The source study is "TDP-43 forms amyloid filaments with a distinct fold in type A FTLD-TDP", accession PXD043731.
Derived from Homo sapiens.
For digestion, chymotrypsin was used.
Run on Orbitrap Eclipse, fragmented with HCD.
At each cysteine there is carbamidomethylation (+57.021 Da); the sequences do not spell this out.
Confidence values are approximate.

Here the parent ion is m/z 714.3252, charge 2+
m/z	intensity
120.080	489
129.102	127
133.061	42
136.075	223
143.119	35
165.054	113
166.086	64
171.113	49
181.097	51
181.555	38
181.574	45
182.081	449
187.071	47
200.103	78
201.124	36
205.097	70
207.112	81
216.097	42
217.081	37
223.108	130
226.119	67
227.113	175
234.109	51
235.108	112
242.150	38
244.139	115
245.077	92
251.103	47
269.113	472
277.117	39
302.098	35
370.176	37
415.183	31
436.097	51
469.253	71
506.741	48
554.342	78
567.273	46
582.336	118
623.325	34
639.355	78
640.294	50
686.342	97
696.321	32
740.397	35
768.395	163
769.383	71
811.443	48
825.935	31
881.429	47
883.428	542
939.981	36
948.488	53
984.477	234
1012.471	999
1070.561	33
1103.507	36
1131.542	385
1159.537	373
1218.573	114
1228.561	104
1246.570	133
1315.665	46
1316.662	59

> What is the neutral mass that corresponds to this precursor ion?
1426.636 Da, i.e. (m/z − 1.00728) × 2.

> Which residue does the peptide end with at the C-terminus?
It is tyrosine (Y).

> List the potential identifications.
SRPQLGEDEFSY
Match confidence: 0.99

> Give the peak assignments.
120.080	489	imm F
129.102	127	?
133.061	42	?
136.075	223	imm Y
143.119	35	int. LG-CO
165.054	113	?
166.086	64	?
171.113	49	int. LG
181.097	51	?
181.555	38	?
181.574	45	?
182.081	449	y1
187.071	47	int. GE
200.103	78	?
201.124	36	?
205.097	70	?
207.112	81	int. FS-CO
216.097	42	?
217.081	37	int. ED-CO
223.108	130	?
226.119	67	int. PQ
227.113	175	b2-NH3
234.109	51	?
235.108	112	int. FS
242.150	38	int. QL
244.139	115	b2
245.077	92	int. ED
251.103	47	y2-H2O
269.113	472	y2
277.117	39	int. EF
302.098	35	int. GED
370.176	37	?
415.183	31	int. LGED
436.097	51	?
469.253	71	b4
506.741	48	b9^2
554.342	78	a5
567.273	46	?
582.336	118	b5
623.325	34	?
639.355	78	b6
640.294	50	int. PQLGED
686.342	97	?
696.321	32	?
740.397	35	?
768.395	163	b7
769.383	71	?
811.443	48	?
825.935	31	?
881.429	47	?
883.428	542	b8
939.981	36	?
948.488	53	?
984.477	234	a9
1012.471	999	b9
1070.561	33	?
1103.507	36	?
1131.542	385	a10
1159.537	373	b10
1218.573	114	a11
1228.561	104	b11-H2O
1246.570	133	b11
1315.665	46	?
1316.662	59	?

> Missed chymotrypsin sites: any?
2 missed: after L5 and F10.